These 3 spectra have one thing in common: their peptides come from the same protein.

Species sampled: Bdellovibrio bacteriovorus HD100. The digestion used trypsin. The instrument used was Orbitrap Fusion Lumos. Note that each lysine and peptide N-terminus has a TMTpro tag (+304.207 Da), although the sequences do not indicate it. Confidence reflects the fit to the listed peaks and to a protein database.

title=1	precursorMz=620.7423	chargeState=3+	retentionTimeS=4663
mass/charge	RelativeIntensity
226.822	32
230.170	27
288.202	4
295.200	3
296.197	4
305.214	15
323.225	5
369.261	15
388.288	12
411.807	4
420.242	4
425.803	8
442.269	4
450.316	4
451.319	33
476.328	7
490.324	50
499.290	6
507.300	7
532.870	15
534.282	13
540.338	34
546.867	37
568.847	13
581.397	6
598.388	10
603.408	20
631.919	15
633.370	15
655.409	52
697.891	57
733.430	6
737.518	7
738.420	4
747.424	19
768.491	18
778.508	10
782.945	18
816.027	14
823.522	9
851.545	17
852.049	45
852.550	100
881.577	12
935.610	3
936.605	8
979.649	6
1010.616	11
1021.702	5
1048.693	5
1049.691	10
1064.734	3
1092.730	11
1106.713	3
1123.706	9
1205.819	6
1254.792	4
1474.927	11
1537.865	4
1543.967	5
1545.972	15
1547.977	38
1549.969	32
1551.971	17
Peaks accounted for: {"451.319": "y1", "598.388": "y2", "655.409": "y3", "768.491": "y4", "881.577": "y5", "1010.616": "y6", "1123.706": "y7", "737.518": "b1", "369.261": "b1 2+", "425.803": "b2 2+", "979.649": "b3", "490.324": "b3 2+", "1092.730": "b4", "546.867": "b4 2+", "1205.819": "b5", "603.408": "b5 2+", "631.919": "b6 2+", "1064.734": "a4", "305.214": "cleaved tag"}
What it could be:
- KIELIGFK (very strong)

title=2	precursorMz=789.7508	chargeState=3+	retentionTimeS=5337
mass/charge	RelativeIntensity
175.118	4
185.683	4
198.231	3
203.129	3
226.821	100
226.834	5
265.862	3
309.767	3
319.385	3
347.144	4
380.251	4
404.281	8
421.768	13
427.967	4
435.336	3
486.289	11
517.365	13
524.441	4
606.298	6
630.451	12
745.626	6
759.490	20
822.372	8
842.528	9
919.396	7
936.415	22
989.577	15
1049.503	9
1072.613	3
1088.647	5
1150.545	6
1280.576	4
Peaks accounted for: {"175.118": "y1", "606.298": "y5", "822.372": "y7", "936.415": "y8", "1049.503": "y9", "1150.545": "y10", "404.281": "b1", "517.365": "b2", "630.451": "b3", "759.490": "b4", "989.577": "b6", "1088.647": "b7", "919.396": "y8-NH3", "842.528": "b5-H2O"}
What it could be:
- VLLETEVETLNSEMNSVR (very strong)

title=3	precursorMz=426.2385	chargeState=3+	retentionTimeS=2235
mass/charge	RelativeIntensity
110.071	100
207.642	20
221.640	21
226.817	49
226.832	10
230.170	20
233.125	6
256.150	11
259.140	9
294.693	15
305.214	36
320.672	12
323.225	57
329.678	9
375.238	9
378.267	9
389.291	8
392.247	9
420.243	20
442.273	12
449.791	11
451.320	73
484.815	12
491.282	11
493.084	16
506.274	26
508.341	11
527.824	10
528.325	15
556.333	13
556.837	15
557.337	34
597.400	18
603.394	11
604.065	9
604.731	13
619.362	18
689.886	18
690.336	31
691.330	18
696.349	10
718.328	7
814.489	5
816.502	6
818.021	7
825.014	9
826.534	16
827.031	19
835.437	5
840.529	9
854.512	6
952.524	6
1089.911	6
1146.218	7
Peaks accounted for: {"375.238": "y3", "506.274": "y4", "619.362": "y5", "835.437": "y7", "442.273": "b1", "221.640": "b1 2+", "329.678": "b3 2+", "259.140": "y2-NH3", "256.150": "b2-H2O 2+", "320.672": "b3-H2O 2+", "420.243": "p-H2O 3+", "110.071": "imm H", "305.214": "cleaved tag"}
What it could be:
- HSEIMVTR (strong)

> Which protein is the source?
Chromosome partition protein Smc (smc, Q6MNS9).

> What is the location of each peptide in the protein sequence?
KIELIGFK (5-12), HSEIMVTR (98-105), VLLETEVETLNSEMNSVR (797-814).

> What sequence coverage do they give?
Out of 1195 residues, 34; that is 3%.